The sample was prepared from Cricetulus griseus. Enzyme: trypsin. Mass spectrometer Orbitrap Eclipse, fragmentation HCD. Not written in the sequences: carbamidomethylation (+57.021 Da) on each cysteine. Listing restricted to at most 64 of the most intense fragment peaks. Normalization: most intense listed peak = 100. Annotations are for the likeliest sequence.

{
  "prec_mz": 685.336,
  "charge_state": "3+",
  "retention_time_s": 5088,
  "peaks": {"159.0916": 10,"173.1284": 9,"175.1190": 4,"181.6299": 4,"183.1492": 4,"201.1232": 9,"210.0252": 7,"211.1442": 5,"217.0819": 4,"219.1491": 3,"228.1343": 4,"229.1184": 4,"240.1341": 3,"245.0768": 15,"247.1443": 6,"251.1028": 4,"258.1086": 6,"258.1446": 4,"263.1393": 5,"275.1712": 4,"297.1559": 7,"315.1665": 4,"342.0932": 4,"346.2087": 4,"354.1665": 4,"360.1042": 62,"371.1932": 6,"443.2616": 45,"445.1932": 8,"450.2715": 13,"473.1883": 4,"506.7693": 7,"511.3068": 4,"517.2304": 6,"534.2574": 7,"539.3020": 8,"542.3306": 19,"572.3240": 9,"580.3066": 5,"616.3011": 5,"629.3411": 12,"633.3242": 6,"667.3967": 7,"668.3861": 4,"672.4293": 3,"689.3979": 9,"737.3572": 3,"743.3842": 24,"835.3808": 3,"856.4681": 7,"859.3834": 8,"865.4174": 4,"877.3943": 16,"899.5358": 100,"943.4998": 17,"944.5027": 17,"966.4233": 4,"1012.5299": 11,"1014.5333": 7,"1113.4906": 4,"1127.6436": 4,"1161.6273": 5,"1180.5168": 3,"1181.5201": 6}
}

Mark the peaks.
y2 +QK = 275.1712, y3 +A = 346.2087, y4 +P = 443.2616, y5 +W = 629.3411, y6 +N = 743.3842, y7 +I = 856.4681, y8 +S = 943.4998, y9 +A = 1014.5333, b2 +QE = 258.1086, b3 +L = 371.1932, b4 +Y = 534.2574, b5 +V = 633.3242, b7 +ED = 877.3943, y2-17 = 258.1446, b3-17 = 354.1665, b4-17 = 517.2304, b5-17 = 616.3011, b7-18 = 859.3834, b10-18 = 1180.5168, int(PAQ) = 297.1559, int(SIN) = 315.1665, imm. W = 159.0916, y8 isotope = 944.5027

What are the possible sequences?
QELYVEDYASINWPAQK
Estimated confidence: 99%